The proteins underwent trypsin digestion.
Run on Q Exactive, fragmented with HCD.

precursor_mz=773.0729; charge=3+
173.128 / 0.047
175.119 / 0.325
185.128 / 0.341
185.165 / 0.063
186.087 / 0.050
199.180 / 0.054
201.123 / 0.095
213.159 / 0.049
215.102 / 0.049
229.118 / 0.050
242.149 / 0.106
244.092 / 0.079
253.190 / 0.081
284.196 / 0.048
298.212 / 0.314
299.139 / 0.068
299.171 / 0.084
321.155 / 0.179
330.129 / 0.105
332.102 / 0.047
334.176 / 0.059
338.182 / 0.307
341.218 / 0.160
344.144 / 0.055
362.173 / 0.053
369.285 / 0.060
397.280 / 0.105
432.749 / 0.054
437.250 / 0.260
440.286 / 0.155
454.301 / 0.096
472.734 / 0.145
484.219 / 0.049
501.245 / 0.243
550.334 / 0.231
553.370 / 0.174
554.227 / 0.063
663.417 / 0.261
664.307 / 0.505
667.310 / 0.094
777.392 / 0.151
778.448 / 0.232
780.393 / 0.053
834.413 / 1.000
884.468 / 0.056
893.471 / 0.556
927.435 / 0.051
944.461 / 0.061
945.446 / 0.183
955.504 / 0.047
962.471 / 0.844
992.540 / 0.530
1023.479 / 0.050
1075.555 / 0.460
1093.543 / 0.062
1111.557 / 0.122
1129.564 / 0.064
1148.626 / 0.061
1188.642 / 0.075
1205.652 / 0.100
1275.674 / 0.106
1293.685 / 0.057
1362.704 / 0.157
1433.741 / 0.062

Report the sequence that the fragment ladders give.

A neutral mass of 2316.197 Da follows from the precursor at m/z 773.0729 with charge 3+.

y ions in order from the C-terminus, measured from water plus a proton (19.018):
y1 175.119: +156.101 = R
y2 338.182: +163.063 = Y
y3 501.245: +163.063 = Y
y4 664.307: +163.062 = Y
y5 777.392: +113.085 = L/I
y6 834.413: +57.021 = G
y7 962.471: +128.058 = Q
y8 1075.555: +113.084 = L/I
y9 1188.642: +113.087 = L/I
y10 1275.674: +87.032 = S
y11 1362.704: +87.030 = S
y12 1433.741: +71.037 = A
Beyond the last y ion, up to the whole peptide (MH+): 883.46 = a stretch of undetermined residues

The b ions, taken from the N-terminus, build up from a proton (1.007):
b2 185.128: +184.121 = a gap that could be A + L/I
b3 298.212: +113.084 = L/I
b4 397.280: +99.068 = V
b5 454.301: +57.021 = G
b6 553.370: +99.069 = V
b? 884.468: +331.098 = a stretch of undetermined residues
b? 955.504: +71.036 = A
b? 1129.564: +174.060 = possibly S + S

Together the steps give <184.121>LVGV<331.098>ASSLLQGLYYYR, with each open stretch written as its mass. Each L may be isoleucine.

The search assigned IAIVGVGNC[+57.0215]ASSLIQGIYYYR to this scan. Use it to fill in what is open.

- IA: calculated 184.121, observed 184.121
- GNC[+57.0215]: calculated 331.095, observed 331.098
Peptide mass: 2316.194 Da (calculated).

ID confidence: firm
Assignments: [(173.128, "internal SL-CO"), (175.119, "y1"), (185.128, "b2"), (185.165, "internal IV-CO"), (186.087, "internal QG"), (201.123, "internal SL"), (213.159, "internal IV"), (242.149, "internal IQ"), (284.196, "internal AIV"), (298.212, "b3"), (299.171, "internal IQG"), (321.155, "y2-NH3"), (332.102, "internal GNC[+57.0215]"), (334.176, "internal GIY"), (338.182, "y2"), (341.218, "internal AIVG"), (369.285, "a4"), (397.280, "b4"), (454.301, "b5"), (484.219, "y3-NH3"), (501.245, "y3"), (553.370, "b6"), (664.307, "y4"), (777.392, "y5"), (834.413, "y6"), (884.468, "b9"), (945.446, "y7-NH3"), (955.504, "b10"), (962.471, "y7"), (1075.555, "y8"), (1111.557, "b12-H2O"), (1129.564, "b12"), (1188.642, "y9"), (1275.674, "y10"), (1362.704, "y11"), (1433.741, "y12")]
Probably co-isolated: AAYTM[+15.9949]LLNESGGVVDDLIVYR, 3+, precursor 772.39. Ions: y3 437.250, y4 550.334, b5 554.227, y5 663.417, b6 667.310, y6 778.448, b7 780.393, y7 893.471, y8 992.540, b9 1023.479, y10 1148.626, y11 1205.652